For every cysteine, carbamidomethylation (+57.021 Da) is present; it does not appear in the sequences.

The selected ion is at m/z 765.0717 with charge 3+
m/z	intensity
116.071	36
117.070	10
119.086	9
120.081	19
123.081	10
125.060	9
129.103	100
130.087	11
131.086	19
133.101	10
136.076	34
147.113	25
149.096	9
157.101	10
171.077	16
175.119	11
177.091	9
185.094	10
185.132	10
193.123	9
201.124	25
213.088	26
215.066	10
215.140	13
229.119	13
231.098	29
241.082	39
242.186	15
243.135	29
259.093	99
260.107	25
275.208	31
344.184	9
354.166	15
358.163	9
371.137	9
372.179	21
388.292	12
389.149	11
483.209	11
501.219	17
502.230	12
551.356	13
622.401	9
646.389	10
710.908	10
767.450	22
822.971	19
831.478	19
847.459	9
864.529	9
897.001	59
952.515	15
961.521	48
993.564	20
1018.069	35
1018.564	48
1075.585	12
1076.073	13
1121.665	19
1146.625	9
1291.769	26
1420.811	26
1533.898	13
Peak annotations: 116.071 [a1], 129.103 [y1-H2O], 130.087 [y1-NH3], 136.076 [imm. Y], 147.113 [y1], 201.124 [int DL-CO], 215.140 [int LE-CO], 229.119 [int DL], 231.098 [a2], 241.082 [b2-H2O], 242.186 [int LK], 243.135 [int LE], 259.093 [b2], 260.107 [int MQ], 275.208 [y2], 344.184 [a3], 354.166 [b3-H2O], 358.163 [int DLE], 371.137 [int EMQ-H2O], 372.179 [b3], 388.292 [y3], 389.149 [int EMQ], 483.209 [b4-H2O], 501.219 [b4], 551.356 [y4], 622.401 [y5], 646.389 [y11++], 710.908 [y12++], 767.450 [y13++], 822.971 [y14-NH3++], 831.478 [y14++], 864.529 [y7], 897.001 [y15++], 952.515 [y16-H2O++], 961.521 [y16++], 993.564 [y8], 1018.069 [y17++], 1018.564 [y17++ isotope], 1075.585 [y18++], 1121.665 [y9], 1291.769 [y11], 1420.811 [y12], 1533.898 [y13]
Peptide candidates:
1. [Acetyl]-TDLEMQIEGLKEELAYLKK	medium

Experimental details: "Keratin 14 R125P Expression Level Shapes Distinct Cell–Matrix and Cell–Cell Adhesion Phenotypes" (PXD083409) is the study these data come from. The analysed material came from Homo sapiens. Experimental condition: material: integrin adhesion complexes from keratinocytes; time: 72 h culture; extract: DTBP-crosslinked integrin adhesion complex isolation, in-gel trypsin digestion. The peptides result from digestion with trypsin. Instrument of acquisition: Q Exactive HF.